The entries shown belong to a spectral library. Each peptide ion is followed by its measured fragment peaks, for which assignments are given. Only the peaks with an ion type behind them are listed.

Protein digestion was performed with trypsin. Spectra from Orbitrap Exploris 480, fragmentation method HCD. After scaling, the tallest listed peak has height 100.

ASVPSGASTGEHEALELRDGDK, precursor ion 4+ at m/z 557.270
Peak: 1016.53 / 20 [y9+],
Peak: 936.44 / 90 [y18++],
Peak: 927.43 / 19 [y18-H2O++],
Peak: 892.92 / 59 [y17++],
Peak: 864.40 / 19 [y16++],
Peak: 828.89 / 44 [y15++],
Peak: 785.38 / 19 [y14++],
Peak: 734.85 / 21 [y13++],
Peak: 656.98 / 95 [y19+++],
Peak: 641.82 / 15 [y11++],
Peak: 624.63 / 27 [y18+++],
Peak: 595.62 / 15 [y17+++],
Peak: 493.24 / 100 [y19++++ M+1],
Peak: 492.99 / 88 [y19++++],
Peak: 352.19 / 16 [y6++],
Peak: 319.16 / 23 [y3+],
Peak: 240.13 / 60 [b3-H2O+],
Peak: 185.09 / 33 [int. PS],
Peak: 159.08 / 26 [b2+],
Peak: 157.10 / 39 [int. PS-CO],
Peak: 147.11 / 33 [y1+],
Peak: 130.09 / 16 [y1-NH3+],
Peak: 129.10 / 43 [y1-H2O+],
Peak: 110.07 / 36 [immonium H]
Match probability: 99%

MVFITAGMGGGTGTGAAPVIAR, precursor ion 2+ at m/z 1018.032
Peak: 1544.78 / 48 [y18+],
Peak: 1443.74 / 40 [y17+],
Peak: 1372.70 / 82 [y16+],
Peak: 1315.68 / 27 [y15+],
Peak: 1184.64 / 100 [y14+],
Peak: 1127.61 / 36 [y13+],
Peak: 1070.59 / 21 [y12+],
Peak: 1013.57 / 15 [y11+],
Peak: 912.52 / 26 [y10+],
Peak: 855.51 / 9 [y9+],
Peak: 754.46 / 19 [y8+],
Peak: 720.37 / 16 [b7+],
Peak: 626.40 / 18 [y6+],
Peak: 555.36 / 44 [y5+],
Peak: 491.27 / 10 [b4+],
Peak: 378.18 / 56 [b3+],
Peak: 362.21 / 9 [int. FIT],
Peak: 359.24 / 11 [y3+],
Peak: 246.16 / 17 [y2+],
Peak: 231.12 / 34 [b2+],
Peak: 203.12 / 16 [a2+],
Peak: 175.12 / 13 [y1+],
Peak: 120.08 / 11 [immonium F]
Match probability: 99%

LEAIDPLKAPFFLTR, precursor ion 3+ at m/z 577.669
Peak: 1189.71 / 16 [y10+],
Peak: 979.57 / 27 [y8+],
Peak: 851.48 / 73 [y7+],
Peak: 809.95 / 47 [y14++ M+1],
Peak: 809.45 / 41 [y14++],
Peak: 800.45 / 14 [y14-H2O++],
Peak: 780.44 / 100 [y6+],
Peak: 744.93 / 79 [y13++],
Peak: 709.42 / 20 [y12++],
Peak: 652.87 / 27 [y11++],
Peak: 595.36 / 66 [y10++],
Peak: 536.32 / 15 [y4+],
Peak: 490.29 / 13 [y8++],
Peak: 410.28 / 16 [int. PLKA],
Peak: 339.24 / 17 [int. PLK],
Peak: 314.17 / 33 [b3+],
Peak: 300.15 / 23 [int. AID],
Peak: 243.13 / 91 [b2+],
Peak: 229.12 / 20 [int. ID],
Peak: 215.14 / 90 [a2+],
Peak: 211.14 / 17 [int. PL],
Peak: 201.12 / 20 [int. ID-CO],
Peak: 185.13 / 21 [int. AI],
Peak: 183.15 / 23 [int. PL-CO],
Peak: 175.12 / 14 [y1+],
Peak: 157.13 / 36 [int. AI-CO],
Peak: 120.08 / 28 [immonium F],
Peak: 102.05 / 28 [immonium E]
Match probability: 90%

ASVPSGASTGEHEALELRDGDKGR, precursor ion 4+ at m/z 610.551
Peak: 1043.00 / 16 [y20++],
Peak: 999.49 / 13 [y19++],
Peak: 970.98 / 3 [y18++],
Peak: 935.45 / 15 [y17++],
Peak: 891.94 / 9 [y16++],
Peak: 841.42 / 13 [y15++],
Peak: 761.04 / 3 [y22+++],
Peak: 748.38 / 6 [y13++],
Peak: 728.02 / 100 [y21+++],
Peak: 695.67 / 42 [y20+++],
Peak: 679.85 / 5 [y12++],
Peak: 666.66 / 22 [y19+++],
Peak: 647.65 / 5 [y18+++],
Peak: 623.97 / 7 [y17+++],
Peak: 615.33 / 6 [y11++],
Peak: 571.04 / 4 [y22++++],
Peak: 546.52 / 82 [y21++++ M+1],
Peak: 546.27 / 80 [y21++++],
Peak: 458.75 / 10 [y8++],
Peak: 360.23 / 13 [y3+],
Peak: 313.15 / 5 [int. PSGA],
Peak: 242.11 / 4 [int. PSG],
Peak: 240.13 / 24 [b3-H2O+],
Peak: 186.12 / 18 [int. KG],
Peak: 185.09 / 8 [int. PS],
Peak: 159.08 / 7 [b2+],
Peak: 157.10 / 8 [int. PS-CO],
Peak: 131.08 / 3 [a2+]
Match probability: 99%